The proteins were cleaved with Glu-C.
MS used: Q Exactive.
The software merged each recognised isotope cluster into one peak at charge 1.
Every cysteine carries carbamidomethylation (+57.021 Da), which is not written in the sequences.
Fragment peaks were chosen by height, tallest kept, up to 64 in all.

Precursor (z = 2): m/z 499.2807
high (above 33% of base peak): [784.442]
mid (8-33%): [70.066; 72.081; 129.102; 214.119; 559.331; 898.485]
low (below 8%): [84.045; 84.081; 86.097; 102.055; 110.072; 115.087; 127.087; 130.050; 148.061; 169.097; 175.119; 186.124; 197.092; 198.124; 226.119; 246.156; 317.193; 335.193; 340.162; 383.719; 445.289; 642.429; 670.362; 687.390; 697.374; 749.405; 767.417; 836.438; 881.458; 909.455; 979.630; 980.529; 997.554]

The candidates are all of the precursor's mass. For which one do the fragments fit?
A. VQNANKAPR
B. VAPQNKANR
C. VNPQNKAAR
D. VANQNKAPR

VNPQNKAAR, labeled C.

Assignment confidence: 0.99
Annotated peaks: {"y1": 175.119, "y2": 246.156, "y3": 317.193, "y4": 445.289, "y5": 559.331, "y6": 687.390, "y7": 784.442, "y8": 898.485, "b2": 214.119, "y6-NH3": 670.362, "y7-NH3": 767.417, "y8-NH3": 881.458, "b2-NH3": 197.092, "a2": 186.124, "precursor": 997.554, "int. PQ-CO": 198.124, "int. PQ": 226.119, "int. NPQ": 340.162, "imm P": 70.066, "imm V": 72.081, "imm Q-NH3": 84.045, "imm K-NH3": 84.081}